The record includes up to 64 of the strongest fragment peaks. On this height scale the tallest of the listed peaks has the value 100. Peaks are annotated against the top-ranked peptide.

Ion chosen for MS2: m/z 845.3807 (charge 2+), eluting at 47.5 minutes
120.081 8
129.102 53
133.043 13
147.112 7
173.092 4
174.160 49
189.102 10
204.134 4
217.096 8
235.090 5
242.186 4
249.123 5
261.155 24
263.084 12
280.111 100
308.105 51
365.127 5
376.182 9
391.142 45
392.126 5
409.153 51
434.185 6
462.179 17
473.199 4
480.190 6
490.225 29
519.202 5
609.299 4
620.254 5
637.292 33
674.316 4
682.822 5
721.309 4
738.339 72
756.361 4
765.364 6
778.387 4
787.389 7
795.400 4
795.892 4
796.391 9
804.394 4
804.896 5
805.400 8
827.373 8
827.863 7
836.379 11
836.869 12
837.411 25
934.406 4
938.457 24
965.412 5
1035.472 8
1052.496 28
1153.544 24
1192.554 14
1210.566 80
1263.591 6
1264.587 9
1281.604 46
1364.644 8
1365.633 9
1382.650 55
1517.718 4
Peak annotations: 147.112: y1 +K | 204.134: y2 +G | 261.155: y3 +G | 376.182: y4 +D | 490.225: y5 +N | 637.292: y6 +F | 738.339: y7 +T | 837.411: y8 +V | 938.457: y9 +T | 1052.496: y10 +N | 1153.544: y11 +T | 1210.566: y12 +G | 1281.604: y13 +A | 1382.650: y14 +T | 765.364: y15++ +F | 308.105: b2 +C(cam)F | 409.153: b3 +T | 480.190: b4 +A | 129.102: y1-H2O | 473.199: y5-NH3 | 721.309: y7-NH3 | 1192.554: y12-H2O | 1263.591: y13-H2O | 1264.587: y13-NH3 | 1364.644: y14-H2O | 1365.633: y14-NH3 | 682.822: y14-H2O++ | 756.361: y15-H2O++ | 391.142: b3-H2O | 462.179: b4-H2O | 519.202: b5-H2O | 620.254: b6-H2O | 934.406: b9-H2O | 133.043: a1 | 280.111: a2 | 836.379: parent-H2O++ | 836.869: parent-NH3++ | 173.092: internal TA | 249.123: internal FT | 120.081: immonium F
Suggested sequence: C(cam)FTAGTNTVTFNDGGK
Confidence: 99%
PTMs: carbamidomethylation on C1 | Chemical formula: C71H108N20O26S | Monoisotopic mass: 1688.7464 Da | Precursor mass error: +0.2 ppm | Protein match: Agglutinin-like protein 3 (ALS3, Q59L12) | Location: 150-165 | Order not fixed by the main ion series: none

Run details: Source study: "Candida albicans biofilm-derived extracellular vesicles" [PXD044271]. The biological material was derived from Candida albicans. Recorded for this sample: strain: SC5314; material: biofilm-derived extracellular vesicles; medium: RPMI 1640 with HEPES; time: 48 h biofilm growth. Proteolysis: trypsin. Measured on Q Exactive HF.